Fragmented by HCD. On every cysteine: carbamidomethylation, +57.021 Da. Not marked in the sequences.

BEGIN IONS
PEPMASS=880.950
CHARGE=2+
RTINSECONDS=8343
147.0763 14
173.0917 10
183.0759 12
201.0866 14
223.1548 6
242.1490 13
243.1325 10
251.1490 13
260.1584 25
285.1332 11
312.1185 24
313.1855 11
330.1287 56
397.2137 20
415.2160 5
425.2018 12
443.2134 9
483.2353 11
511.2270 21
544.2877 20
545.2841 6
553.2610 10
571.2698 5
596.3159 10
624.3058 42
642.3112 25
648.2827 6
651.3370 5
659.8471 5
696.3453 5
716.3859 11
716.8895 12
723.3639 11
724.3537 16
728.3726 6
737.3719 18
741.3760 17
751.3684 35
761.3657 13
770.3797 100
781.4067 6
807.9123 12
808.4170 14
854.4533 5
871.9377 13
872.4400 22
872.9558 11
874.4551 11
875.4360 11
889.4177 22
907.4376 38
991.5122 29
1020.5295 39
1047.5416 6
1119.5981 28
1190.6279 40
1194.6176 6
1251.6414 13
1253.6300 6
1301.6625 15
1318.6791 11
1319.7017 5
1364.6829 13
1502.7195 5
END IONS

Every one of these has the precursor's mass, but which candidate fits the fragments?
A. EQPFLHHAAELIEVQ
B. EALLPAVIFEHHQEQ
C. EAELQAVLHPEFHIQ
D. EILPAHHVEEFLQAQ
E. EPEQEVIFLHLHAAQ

Answer: C

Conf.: 99%
Explained peaks: {"770.38": "y6+", "330.13": "b3+", "624.31": "b6-H2O+", "1190.63": "y10+", "1020.53": "y8+", "907.44": "y7+", "751.37": "b13++", "991.51": "b9+", "1119.60": "y9+", "260.16": "y2+", "642.31": "b6+", "312.12": "b3-H2O+", "872.44": "precursor-NH3++", "889.42": "y7-H2O+", "511.23": "internal HPEF", "397.21": "y3+", "544.29": "y4+", "741.38": "b7+", "724.35": "b7-NH3+", "1301.66": "y11-NH3+", "808.42": "b14++ 13C", "147.08": "y1+", "201.09": "b2+", "1364.68": "b12+", "251.15": "internal LH", "242.15": "y2-H2O+", "871.94": "precursor-H2O++", "807.91": "b14++", "716.89": "y12++ 13C", "425.20": "b4-H2O+", "183.08": "b2-H2O+", "723.36": "b7-H2O+", "716.39": "y12++", "1318.68": "y11+", "285.13": "internal FH", "313.19": "internal LQA", "553.26": "b5-H2O+", "173.09": "a2+", "243.13": "y2-NH3+", "443.21": "b4+", "223.15": "internal LH-CO", "854.45": "b8+", "651.34": "y11-NH3++", "659.85": "y11++", "571.27": "b5+", "415.22": "a4+"}